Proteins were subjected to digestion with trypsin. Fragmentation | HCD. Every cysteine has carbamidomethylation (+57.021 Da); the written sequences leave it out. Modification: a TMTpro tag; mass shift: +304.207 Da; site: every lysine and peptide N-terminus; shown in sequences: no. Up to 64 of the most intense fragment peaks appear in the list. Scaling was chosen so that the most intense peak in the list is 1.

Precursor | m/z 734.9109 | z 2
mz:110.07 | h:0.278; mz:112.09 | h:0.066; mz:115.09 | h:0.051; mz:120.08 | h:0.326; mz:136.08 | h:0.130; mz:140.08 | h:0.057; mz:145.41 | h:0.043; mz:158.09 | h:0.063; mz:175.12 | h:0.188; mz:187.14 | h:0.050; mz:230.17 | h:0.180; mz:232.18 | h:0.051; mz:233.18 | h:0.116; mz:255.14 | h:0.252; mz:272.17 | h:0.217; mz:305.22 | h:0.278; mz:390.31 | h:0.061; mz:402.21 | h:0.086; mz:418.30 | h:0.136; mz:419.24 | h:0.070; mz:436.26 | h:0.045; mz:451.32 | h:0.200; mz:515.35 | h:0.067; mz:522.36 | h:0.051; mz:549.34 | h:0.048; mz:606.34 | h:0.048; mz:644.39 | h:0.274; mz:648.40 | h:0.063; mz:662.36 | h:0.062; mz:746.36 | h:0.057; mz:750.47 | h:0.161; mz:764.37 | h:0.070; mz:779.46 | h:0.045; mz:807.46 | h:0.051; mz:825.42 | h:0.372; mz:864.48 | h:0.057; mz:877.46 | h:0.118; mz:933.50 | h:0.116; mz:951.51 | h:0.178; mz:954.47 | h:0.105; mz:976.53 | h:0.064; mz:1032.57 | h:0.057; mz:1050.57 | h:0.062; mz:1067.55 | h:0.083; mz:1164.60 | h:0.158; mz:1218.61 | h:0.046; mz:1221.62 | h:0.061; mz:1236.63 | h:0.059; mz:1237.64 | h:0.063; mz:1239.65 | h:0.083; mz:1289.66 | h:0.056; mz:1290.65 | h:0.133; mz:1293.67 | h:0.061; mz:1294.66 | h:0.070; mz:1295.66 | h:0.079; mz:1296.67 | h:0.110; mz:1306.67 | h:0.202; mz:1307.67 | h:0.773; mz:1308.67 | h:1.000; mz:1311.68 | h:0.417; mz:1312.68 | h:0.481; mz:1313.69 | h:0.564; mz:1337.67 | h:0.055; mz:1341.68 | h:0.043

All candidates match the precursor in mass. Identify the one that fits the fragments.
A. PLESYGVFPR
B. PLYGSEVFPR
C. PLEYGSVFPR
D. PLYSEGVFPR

Best fit: C
Ion types: b and y; matched: 10 for A, 8 for B, 13 for C and 8 for D.

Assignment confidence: very strong
Assignments:
175.12 → y1
272.17 → y2
419.24 → y3
662.36 → y6
825.42 → y7
954.47 → y8
1067.55 → y9
515.35 → b2
644.39 → b3
807.46 → b4
864.48 → b5
951.51 → b6
1050.57 → b7
158.09 → y1-NH3
255.14 → y2-NH3
402.21 → y3-NH3
933.50 → b6-H2O
1032.57 → b7-H2O
779.46 → a4
112.09 → immonium R-NH3
120.08 → immonium F
136.08 → immonium Y
305.22 → cleaved tag